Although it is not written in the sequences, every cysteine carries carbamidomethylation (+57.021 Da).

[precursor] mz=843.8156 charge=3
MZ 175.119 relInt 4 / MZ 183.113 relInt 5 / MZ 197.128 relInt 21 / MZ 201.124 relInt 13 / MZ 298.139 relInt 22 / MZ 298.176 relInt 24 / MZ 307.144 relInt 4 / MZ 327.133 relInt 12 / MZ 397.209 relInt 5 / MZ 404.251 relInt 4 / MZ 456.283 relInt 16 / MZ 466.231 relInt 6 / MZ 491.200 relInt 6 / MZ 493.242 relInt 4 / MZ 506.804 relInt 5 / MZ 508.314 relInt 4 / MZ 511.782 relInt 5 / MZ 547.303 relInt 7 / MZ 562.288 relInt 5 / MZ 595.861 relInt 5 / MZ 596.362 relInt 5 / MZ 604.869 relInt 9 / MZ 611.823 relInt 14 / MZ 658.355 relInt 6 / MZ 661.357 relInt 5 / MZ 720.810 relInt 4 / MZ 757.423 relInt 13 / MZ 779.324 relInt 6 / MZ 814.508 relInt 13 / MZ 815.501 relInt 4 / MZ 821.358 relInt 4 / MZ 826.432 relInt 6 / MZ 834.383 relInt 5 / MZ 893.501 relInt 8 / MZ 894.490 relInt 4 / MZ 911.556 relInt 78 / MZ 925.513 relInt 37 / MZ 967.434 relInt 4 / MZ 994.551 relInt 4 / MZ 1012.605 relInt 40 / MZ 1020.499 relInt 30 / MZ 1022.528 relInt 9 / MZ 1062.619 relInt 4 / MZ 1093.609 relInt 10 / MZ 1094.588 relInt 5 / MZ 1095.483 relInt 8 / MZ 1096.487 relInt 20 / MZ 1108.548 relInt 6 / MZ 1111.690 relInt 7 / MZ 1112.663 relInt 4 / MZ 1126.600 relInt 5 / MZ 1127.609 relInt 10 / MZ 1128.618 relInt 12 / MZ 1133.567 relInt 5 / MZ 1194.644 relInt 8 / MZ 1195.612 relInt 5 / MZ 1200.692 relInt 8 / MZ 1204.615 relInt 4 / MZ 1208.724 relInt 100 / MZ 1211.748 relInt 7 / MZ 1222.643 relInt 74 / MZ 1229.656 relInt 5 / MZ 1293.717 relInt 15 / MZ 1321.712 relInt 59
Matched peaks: 404.251 y4, 814.508 y8, 911.556 y9, 456.283 y9²⁺, 1012.605 y10, 506.804 y10²⁺, 1111.690 y11, 1208.724 y12, 604.869 y12²⁺, 201.124 b2, 658.355 b6, 757.423 b7, 925.513 b9, 511.782 b10²⁺, 1093.609 b11, 547.303 b11²⁺, 1222.643 b12, 611.823 b12²⁺, 1321.712 b13, 661.357 b13²⁺, 595.861 y12-H2O²⁺, 596.362 y12-NH3²⁺, 183.113 b2-H2O, 1204.615 b12-H2O, 1194.644 a12, 1293.717 a13, 197.128 internal VP, 298.139 internal PAE, 298.176 internal PVT, 397.209 internal PAEV, 466.231 internal PAPAE, 508.314 internal PPTLV
Assignment: VTETARVPAPAEVPVTPPTLVSGLK
ID confidence: secure
Molecular formula: C114H193N29O35 | Bond coverage: 13 of 24 | Protein match: Titin (Ttn, A2ASS6) | Protein's organism: Mus musculus | Residues the ladder does not order: V1-T2, E3-R6, P8-A9, P18-V21, S22-K25

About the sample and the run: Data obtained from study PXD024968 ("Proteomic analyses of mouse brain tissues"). The sample is from Mus musculus. The digestion used trypsin. The peptide ions were fragmented by HCD; the mass spectrometer was Q Exactive HF.